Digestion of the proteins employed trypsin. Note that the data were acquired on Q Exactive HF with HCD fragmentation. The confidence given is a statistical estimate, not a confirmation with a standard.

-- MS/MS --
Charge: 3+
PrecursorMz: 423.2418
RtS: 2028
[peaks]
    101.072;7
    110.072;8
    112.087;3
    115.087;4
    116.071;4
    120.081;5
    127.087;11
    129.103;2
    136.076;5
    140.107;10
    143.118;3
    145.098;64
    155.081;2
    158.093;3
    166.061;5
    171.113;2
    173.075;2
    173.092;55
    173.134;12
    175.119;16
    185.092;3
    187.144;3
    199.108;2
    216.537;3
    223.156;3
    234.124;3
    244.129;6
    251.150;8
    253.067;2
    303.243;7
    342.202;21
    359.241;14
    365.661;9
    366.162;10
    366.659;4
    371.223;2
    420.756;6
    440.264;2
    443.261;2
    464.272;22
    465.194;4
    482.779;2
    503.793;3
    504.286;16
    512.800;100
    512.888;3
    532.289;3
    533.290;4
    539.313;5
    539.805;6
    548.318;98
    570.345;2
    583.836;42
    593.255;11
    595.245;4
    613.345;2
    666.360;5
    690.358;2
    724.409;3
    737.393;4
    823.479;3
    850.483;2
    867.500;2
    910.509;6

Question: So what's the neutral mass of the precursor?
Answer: Taking the proton mass 1.00728 off the m/z and then multiplying by 3 gives 1266.704 Da.

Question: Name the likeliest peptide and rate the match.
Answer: TAAPSVRPEK[+56.0262]R (prob. 90%)

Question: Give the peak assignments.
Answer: y1 = 175.119, y2 = 359.241, y5 2+ = 371.223, y6 2+ = 420.756, y7 2+ = 464.272, y8 2+ = 512.800, y8 3+ = 342.202, y9 2+ = 548.318, y10 2+ = 583.836, b2 = 173.092, b3 = 244.129, y1-NH3 = 158.093, y5-NH3 = 724.409, y6-NH3 = 823.479, y7-NH3 = 910.509, y8-H2O 2+ = 503.793, y8-NH3 2+ = 504.286, y9-H2O 2+ = 539.313, y9-NH3 2+ = 539.805, b2-H2O = 155.081, b7-NH3 = 666.360, a2 = 145.098, internal PS = 185.092, internal PSVR = 440.264, imm R-NH3 = 112.087